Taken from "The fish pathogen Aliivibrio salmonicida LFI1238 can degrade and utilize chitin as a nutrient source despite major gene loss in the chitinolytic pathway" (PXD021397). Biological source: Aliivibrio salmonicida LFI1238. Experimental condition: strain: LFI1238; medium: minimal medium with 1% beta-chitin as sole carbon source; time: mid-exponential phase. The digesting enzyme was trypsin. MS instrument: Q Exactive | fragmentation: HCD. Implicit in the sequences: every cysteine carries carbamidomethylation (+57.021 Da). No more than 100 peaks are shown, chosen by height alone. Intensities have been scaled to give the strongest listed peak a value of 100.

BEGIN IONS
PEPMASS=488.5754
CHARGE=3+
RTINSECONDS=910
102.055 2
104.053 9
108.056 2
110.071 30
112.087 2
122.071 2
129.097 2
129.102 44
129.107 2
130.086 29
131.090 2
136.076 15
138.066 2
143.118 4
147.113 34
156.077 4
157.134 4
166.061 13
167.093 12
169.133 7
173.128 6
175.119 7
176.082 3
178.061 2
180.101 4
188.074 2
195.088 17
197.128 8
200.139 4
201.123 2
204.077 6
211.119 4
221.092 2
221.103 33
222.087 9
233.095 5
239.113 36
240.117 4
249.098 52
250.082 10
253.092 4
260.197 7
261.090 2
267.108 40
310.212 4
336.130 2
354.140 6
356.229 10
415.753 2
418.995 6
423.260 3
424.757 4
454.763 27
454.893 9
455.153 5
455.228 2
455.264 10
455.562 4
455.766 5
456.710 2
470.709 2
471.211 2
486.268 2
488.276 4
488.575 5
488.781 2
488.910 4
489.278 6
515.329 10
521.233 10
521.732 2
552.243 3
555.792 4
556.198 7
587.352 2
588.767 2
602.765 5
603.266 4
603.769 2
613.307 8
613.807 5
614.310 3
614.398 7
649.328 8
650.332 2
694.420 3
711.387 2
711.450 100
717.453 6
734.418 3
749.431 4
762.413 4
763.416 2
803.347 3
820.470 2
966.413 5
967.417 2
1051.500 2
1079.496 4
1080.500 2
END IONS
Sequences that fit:
1. THDSDSRLEYLK [very strong]
PTMs: none
Elemental formula: C62H98N18O23
Error: -0.6 ppm
Intensity explained: 43%
From protein: Nicotinate-nucleotide pyrophosphorylase [carboxylating] (nadC, B6ELF9)
Precursor neutral mass: 1462.704 Da
Marked peaks: y1 = 147.113; y2 = 260.197; y3 = 423.260; y7²⁺ = 454.763; y9²⁺ = 555.792; y10²⁺ = 613.307; y11³⁺ = 454.893; b2 = 239.113; b3 = 354.140; b4²⁺ = 221.092; b5 = 556.198; b8²⁺ = 456.710; b9²⁺ = 521.233; b10²⁺ = 602.765; y1-H2O = 129.102; y1-NH3 = 130.086; b2-H2O = 221.103; b3-H2O = 336.130; a2 = 211.119; prec³⁺ = 488.575; internal-HDSD = 455.153; internal-SRLE = 486.268; Imm-E = 102.055; Imm-H = 110.071; Imm-R-NH3 = 112.087; Imm-Y = 136.076; y1-NH3 iso1 = 131.090; b2 iso1 = 240.117; y11³⁺ iso1 = 455.228; prec³⁺ iso1 = 488.910; b9²⁺ iso1 = 521.732; b10²⁺ iso1 = 603.266; b10²⁺ iso2 = 603.769; y10²⁺ iso1 = 613.807; y10²⁺ iso2 = 614.310